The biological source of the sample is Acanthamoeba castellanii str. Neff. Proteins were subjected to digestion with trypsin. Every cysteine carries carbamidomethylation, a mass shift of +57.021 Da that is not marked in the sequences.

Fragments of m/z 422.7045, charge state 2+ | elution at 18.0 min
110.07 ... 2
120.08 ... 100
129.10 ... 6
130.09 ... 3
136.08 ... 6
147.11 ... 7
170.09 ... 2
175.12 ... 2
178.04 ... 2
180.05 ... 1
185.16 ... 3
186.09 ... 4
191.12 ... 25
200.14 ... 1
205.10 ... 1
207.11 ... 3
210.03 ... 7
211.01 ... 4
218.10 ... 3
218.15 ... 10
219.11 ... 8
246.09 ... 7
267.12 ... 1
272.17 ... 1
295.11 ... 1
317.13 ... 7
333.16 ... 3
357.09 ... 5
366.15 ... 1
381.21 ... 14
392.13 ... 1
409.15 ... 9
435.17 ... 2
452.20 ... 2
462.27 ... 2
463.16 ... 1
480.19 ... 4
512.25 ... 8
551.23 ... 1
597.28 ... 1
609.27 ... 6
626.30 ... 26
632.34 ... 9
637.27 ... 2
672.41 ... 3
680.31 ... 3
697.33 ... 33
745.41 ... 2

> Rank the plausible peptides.
FANMYAK (secure)

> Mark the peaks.
imm. F (120.08) | y1-18 (129.10) | y1-17 (130.09) | imm. Y (136.08) | y1 (147.11) | AN internal (186.09) | a2 (191.12) | y2-18 (200.14) | NM-28 internal (218.10) | y2 (218.15) | b2 (219.11) | NM internal (246.09) | MY-28 internal (267.12) | MY internal (295.11) | ANM internal (317.13) | b3 (333.16) | MYA internal (366.15) | y3 (381.21) | NMY internal (409.15) | ANMY internal (480.19) | y4 (512.25) | y5-17 (609.27) | y5 (626.30) | y6-17 (680.31) | y6 (697.33)

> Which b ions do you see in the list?
b2 and b3.